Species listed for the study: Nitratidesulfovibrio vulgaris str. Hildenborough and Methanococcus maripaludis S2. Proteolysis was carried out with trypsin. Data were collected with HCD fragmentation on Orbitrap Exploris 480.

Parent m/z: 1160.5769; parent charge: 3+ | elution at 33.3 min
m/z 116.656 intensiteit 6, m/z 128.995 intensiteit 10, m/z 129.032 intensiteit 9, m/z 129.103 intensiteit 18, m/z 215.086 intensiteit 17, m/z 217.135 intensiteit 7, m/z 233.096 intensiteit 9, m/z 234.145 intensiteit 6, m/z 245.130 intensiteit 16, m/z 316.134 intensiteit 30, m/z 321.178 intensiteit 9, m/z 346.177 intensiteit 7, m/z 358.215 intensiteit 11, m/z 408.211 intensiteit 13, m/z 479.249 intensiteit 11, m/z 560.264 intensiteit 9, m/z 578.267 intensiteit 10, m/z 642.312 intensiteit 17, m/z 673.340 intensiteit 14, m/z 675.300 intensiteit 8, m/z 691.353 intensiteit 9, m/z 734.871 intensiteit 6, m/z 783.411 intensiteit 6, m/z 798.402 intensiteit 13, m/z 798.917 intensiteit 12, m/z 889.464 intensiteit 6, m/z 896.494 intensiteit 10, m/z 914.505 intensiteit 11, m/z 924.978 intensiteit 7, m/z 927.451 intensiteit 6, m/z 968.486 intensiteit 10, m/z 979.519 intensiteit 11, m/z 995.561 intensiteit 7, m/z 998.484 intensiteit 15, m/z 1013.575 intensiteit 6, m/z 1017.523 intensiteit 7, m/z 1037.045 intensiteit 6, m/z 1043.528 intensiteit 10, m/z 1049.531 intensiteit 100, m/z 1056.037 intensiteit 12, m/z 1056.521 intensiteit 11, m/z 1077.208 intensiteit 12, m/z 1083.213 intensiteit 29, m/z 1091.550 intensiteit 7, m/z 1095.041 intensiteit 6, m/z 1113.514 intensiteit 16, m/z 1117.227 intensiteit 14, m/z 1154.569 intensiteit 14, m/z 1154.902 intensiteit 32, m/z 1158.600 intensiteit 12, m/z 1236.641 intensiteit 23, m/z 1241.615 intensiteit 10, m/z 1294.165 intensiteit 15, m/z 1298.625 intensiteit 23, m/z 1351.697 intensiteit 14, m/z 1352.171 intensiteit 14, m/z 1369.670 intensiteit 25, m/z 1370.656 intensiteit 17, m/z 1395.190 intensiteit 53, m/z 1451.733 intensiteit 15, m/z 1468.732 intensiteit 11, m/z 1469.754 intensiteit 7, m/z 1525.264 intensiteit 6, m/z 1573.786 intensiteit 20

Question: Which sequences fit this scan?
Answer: MTTPFISDDGVKDDTFIKVAGKDAEGVYASSSK, 0.99

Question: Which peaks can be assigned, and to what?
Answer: y2 234.145 | y3 321.178 | y4 408.211 | y5 479.249 | y6 642.312 | y8 798.402 | y9 927.451 | y10 998.484 | y11 1113.514 | y12 1241.615 | y13 1298.625 | y14 1369.670 | y15 1468.732 | y15^2 734.871 | y16^2 798.917 | y19^2 979.519 | y20^2 1037.045 | y22^2 1158.600 | y24^2 1236.641 | y25^2 1294.165 | y27^2 1395.190 | y28^2 1451.733 | y29^2 1525.264 | y30^2 1573.786 | y30^3 1049.531 | y31^3 1083.213 | b2 233.096 | b5 578.267 | b6 691.353 | b19^2 1056.037 | b20^2 1091.550 | y1-18 129.103 | b2-18 215.086 | b3-18 316.134 | b5-18 560.264 | b6-18 673.340 | precursor-18^3 1154.569 | precursor-17^3 1154.902 | internal PF-28 217.135 | internal PF 245.130 | internal TPF 346.177 | internal PFI 358.215 | internal PFISDD 675.300